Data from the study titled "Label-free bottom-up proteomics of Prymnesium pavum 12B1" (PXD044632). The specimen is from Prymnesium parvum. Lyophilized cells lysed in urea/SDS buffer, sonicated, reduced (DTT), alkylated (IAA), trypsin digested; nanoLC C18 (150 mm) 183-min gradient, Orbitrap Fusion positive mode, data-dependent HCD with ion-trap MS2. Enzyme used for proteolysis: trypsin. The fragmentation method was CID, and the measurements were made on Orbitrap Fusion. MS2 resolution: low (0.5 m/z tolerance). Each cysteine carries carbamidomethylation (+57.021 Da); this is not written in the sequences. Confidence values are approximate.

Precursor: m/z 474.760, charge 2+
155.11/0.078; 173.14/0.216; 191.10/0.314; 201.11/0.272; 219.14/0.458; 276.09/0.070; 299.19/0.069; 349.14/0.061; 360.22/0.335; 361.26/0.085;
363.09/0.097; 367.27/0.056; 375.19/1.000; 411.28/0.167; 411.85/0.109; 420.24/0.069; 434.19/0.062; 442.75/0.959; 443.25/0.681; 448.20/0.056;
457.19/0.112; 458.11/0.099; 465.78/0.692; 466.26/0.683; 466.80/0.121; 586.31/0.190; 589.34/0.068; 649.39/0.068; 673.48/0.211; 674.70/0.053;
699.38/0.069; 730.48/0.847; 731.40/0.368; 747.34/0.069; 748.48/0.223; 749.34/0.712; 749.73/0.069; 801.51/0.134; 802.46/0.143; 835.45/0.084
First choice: M[Oxidation]AGSLIGGVK
Estimated confidence: confident
Mods: oxidation on M1
Monoisotopic mass: 947.5110 Da
Share of listed intensity explained: 42%
Backbone bonds with an ion: 6 of 9
Protein's organism: Prymnesium parvum
Order not fixed by the main ion series: G7-V9
Explained peaks: 360.22 -> y4, 586.31 -> y6, 673.48 -> y7, 730.48 -> y8, 801.51 -> y9, 219.14 -> b2, 276.09 -> b3, 363.09 -> b4, 589.34 -> b6, 802.46 -> b9, 201.11 -> b2-H2O, 191.10 -> a2, 448.20 -> a5, 465.78 -> precursor-H2O^2, 361.26 -> y4+i, 731.40 -> y8+i